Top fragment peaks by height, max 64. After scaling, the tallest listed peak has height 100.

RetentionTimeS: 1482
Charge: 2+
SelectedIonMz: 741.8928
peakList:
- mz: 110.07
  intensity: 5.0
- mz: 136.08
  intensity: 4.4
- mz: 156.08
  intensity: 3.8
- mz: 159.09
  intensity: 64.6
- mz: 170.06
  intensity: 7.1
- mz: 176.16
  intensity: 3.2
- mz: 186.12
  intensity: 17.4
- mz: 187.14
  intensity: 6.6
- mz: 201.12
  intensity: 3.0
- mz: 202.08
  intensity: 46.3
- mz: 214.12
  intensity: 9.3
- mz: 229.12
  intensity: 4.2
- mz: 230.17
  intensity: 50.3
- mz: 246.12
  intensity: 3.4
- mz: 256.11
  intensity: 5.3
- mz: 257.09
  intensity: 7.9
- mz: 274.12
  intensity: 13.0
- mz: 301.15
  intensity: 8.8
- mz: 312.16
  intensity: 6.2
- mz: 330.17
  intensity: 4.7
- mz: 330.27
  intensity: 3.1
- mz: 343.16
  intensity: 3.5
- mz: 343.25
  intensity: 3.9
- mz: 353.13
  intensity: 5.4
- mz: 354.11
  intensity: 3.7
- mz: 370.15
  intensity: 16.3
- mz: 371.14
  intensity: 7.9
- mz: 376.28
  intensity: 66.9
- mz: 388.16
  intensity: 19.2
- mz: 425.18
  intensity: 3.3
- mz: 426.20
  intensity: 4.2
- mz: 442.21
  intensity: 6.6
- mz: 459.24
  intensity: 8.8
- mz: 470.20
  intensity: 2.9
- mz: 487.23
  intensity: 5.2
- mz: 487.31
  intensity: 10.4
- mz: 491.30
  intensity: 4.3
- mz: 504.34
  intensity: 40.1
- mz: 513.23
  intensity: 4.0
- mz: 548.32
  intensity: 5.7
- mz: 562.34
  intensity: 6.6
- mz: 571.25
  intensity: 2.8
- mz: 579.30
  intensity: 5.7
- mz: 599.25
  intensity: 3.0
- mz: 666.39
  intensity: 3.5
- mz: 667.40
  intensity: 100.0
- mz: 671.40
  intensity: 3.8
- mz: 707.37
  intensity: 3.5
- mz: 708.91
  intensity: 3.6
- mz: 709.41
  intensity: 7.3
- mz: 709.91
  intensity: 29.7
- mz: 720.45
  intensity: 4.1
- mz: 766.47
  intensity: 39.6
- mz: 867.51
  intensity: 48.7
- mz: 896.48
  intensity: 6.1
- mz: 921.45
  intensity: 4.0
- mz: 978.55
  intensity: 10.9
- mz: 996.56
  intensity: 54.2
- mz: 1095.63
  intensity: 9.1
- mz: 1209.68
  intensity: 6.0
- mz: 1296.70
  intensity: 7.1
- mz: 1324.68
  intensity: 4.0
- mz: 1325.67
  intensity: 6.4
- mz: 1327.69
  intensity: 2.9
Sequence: WSNVETVYQK(+229.16)
ID confidence: 99%
Mods: a TMT 6/10/11-plex tag on K10
Formula: C65[13C]4H104N15[15N]O20
Precursor error: -0.5 ppm
Bonds covered: 9 of 9
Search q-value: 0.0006
Observed mass: 1481.771 Da
Peaks accounted for:
Imm-Y 136.08
Imm-W 159.09
int. NV-CO 186.12
int. TV 201.12
int. NV 214.12
int. VE 229.12
cleaved tag 230.17
a2 246.12
b2-H2O 256.11
b2 274.12
int. SNV 301.15
int. VET-H2O 312.16
int. VET 330.17
int. NVE 343.16
b3-H2O 370.15
b3-NH3 371.14
y1 376.28
b3 388.16
a4 459.24
b4-NH3 470.20
b4 487.23
y2-NH3 487.31
y2 504.34
b5-NH3 599.25
y3 667.40
y4 766.47
y5 867.51
y6-H2O 978.55
y6 996.56
y7 1095.63
y8 1209.68
y9 1296.70

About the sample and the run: The sample was sourced from Chryseobacterium sp. P567. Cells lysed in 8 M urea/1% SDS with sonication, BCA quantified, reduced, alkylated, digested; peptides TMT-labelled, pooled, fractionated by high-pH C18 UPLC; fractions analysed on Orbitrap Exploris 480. Sample details: strain: WX1; material: cells; time: 24 h; medium: doxycycline degradation medium. Protein digestion was performed with trypsin. Mass spectrometer Orbitrap Exploris 480, fragmentation HCD.